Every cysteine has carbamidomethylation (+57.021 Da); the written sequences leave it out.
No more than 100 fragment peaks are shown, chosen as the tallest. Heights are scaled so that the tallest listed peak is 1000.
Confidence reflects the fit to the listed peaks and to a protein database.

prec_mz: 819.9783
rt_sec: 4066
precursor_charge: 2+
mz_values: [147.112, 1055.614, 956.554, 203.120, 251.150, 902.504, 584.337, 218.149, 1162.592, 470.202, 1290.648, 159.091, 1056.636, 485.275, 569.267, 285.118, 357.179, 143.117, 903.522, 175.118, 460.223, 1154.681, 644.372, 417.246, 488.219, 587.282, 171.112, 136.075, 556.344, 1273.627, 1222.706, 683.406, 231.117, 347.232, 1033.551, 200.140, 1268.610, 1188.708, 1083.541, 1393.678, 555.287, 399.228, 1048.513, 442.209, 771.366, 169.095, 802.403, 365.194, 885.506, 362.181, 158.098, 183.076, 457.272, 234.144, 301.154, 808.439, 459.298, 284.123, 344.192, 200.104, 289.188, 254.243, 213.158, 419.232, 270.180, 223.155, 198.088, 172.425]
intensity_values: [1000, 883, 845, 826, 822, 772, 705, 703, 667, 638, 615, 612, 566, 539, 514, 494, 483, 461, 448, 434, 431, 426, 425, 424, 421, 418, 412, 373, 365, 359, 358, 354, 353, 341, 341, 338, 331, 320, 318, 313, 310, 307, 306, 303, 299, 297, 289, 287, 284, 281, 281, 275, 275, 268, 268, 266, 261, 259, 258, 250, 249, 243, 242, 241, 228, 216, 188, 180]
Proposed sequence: KGDALVVAQLAGVQAAK (prob. 99%)
PTMs: none
Elemental formula: C72H127N21O22
Theoretical neutral mass: 1637.9465 Da
Precursor mass error: -2.7 ppm
Backbone bonds with an ion: 10 of 16
Protein's organism: Homo sapiens
Precursor neutral mass: 1637.942 Da
What each peak is:
ion	m/z
y1	147.112
b2-NH3	169.095
y2-H2O	200.140
y2	218.149
internal-VVA	270.180
b3-NH3	284.123
y3	289.188
b3	301.154
y4	417.246
a5	457.272
b5	485.275
a6	556.344
b6	584.337
y7	644.372
b7	683.406
y9	885.506
y10	956.554
y11	1055.614
y12	1154.681
b13	1222.706

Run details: Taxon: Homo sapiens. Experimental condition: material: retinal pigment epithelium, organelle-enriched fraction; clinical group: early AMD (Minnesota Grading System stage 2). The proteins had been digested by trypsin. Measurements were performed with Orbitrap Fusion Lumos as the instrument.